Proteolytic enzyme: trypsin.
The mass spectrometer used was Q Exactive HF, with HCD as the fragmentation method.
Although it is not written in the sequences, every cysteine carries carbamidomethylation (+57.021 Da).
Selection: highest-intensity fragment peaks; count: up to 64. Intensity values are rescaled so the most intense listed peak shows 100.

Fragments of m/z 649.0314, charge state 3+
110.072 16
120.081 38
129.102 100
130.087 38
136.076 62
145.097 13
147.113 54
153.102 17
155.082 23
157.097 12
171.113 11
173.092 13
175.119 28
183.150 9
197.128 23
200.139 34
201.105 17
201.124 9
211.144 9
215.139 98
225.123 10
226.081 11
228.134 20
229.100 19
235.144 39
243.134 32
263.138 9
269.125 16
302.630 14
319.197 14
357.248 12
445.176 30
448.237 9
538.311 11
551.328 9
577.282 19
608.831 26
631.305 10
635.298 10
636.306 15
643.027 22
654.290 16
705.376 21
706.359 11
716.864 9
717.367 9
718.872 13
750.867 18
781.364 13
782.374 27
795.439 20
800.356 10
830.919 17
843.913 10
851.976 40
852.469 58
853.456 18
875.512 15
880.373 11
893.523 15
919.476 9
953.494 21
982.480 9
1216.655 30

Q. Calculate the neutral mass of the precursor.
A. The m/z less the proton mass (1.00728), all multiplied by 3, is 1944.072 Da.

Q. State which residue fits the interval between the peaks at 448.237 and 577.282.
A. The separation is 129.045, consistent with glutamate (E) at residue mass 129.043.

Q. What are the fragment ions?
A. 147.113 (y1); 319.197 (y3); 448.237 (y4); 577.282 (y5); 705.376 (y6); 953.494 (y8); 795.439 (y14²⁺); 851.976 (y15²⁺); 243.134 (b2); 893.523 (b8); 129.102 (y1-H2O); 130.087 (y1-NH3); 200.139 (y2-H2O); 201.124 (y2-NH3); 225.123 (b2-H2O); 551.328 (b5-H2O); 875.512 (b8-H2O); 538.311 (b10-H2O²⁺); 215.139 (a2); 643.027 (precursor-H2O³⁺); 120.081 (imm F)

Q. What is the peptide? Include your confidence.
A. ELLGRPINVTFKEETAK
Probability correct: 0.99